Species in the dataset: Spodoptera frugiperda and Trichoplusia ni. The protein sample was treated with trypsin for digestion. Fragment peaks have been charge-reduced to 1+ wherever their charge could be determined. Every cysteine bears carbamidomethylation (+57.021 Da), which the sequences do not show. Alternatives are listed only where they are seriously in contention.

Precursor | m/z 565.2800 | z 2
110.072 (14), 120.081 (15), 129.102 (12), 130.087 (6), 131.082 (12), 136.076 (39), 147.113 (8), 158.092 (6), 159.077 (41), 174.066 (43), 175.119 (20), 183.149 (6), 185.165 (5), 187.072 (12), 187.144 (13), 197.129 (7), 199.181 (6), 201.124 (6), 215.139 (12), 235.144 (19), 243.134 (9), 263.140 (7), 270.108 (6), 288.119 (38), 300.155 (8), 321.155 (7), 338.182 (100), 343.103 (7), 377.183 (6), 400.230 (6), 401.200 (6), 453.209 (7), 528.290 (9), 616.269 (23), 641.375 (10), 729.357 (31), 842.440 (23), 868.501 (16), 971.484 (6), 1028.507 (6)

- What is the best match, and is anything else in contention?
  TGELLYDYR - secure, 99%

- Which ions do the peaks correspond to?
  131.082 = a2; 136.076 = imm. Y; 158.092 = y1-NH3; 159.077 = b2; 175.119 = y1; 187.072 = int GE; 215.139 = int EL-CO; 243.134 = int EL; 270.108 = b3-H2O; 288.119 = b3; 300.155 = int GEL; 321.155 = y2-NH3; 338.182 = y2; 401.200 = b4; 453.209 = y3; 616.269 = y4; 729.357 = y5; 842.440 = y6; 971.484 = y7; 1028.507 = y8

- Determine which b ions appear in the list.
  b2, b3 and b4.

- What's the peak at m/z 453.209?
  m/z 453.209 is labelled y3, which refers to the last 3 residues (DYR), charge 1+.

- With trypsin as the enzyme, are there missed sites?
  It has none.

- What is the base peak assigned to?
  That peak, m/z 338.182, is y2: the last 2 residues (YR), charge 1+.